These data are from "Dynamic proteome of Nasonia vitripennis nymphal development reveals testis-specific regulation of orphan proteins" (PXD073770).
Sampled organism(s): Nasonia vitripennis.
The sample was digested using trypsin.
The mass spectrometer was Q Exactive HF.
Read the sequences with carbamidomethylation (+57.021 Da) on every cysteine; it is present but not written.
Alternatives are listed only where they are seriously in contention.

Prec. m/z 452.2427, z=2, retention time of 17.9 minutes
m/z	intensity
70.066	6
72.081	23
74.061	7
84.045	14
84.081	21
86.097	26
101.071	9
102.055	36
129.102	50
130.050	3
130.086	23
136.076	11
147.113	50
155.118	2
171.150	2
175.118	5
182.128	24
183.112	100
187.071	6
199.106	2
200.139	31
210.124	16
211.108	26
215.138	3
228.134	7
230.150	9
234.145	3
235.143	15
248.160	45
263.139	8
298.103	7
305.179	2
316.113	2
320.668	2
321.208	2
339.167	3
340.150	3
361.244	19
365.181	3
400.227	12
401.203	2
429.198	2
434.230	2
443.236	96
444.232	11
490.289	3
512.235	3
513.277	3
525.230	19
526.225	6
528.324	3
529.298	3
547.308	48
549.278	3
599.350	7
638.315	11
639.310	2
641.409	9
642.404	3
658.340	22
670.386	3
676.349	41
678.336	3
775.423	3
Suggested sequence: QVEGELTK (almost certain, 99%)
Molecular formula: C38H66N10O15; Theoretical neutral mass: 902.4709 Da; Intensity explained: 72%; Species: Nasonia vitripennis; Observed mass: 902.471 Da; Order taken from the database: none
Fragment matches: 147.11 [y1], 248.16 [y2], 361.24 [y3], 490.29 [y4], 547.31 [y5], 676.35 [y6], 775.42 [y7], 228.13 [b2], 129.10 [y1-H2O], 130.09 [y1-NH3], 230.15 [y2-H2O], 529.30 [y5-H2O], 658.34 [y6-H2O], 210.12 [b2-H2O], 211.11 [b2-NH3], 339.17 [b3-H2O], 340.15 [b3-NH3], 525.23 [b5-H2O], 638.32 [b6-H2O], 101.07 [a1], 200.14 [a2], 443.24 [precursor-H2O++], 187.07 [internal-EG], 215.14 [internal-LT], 298.10 [internal-EGE-H2O], 316.11 [internal-EGE], 401.20 [internal-GELT], 429.20 [internal-EGEL], 72.08 [V immonium], 74.06 [T immonium], 84.05 [E-H2O immonium], 84.08 [K-NH3 immonium], 86.10 [L/I immonium], 102.06 [E immonium]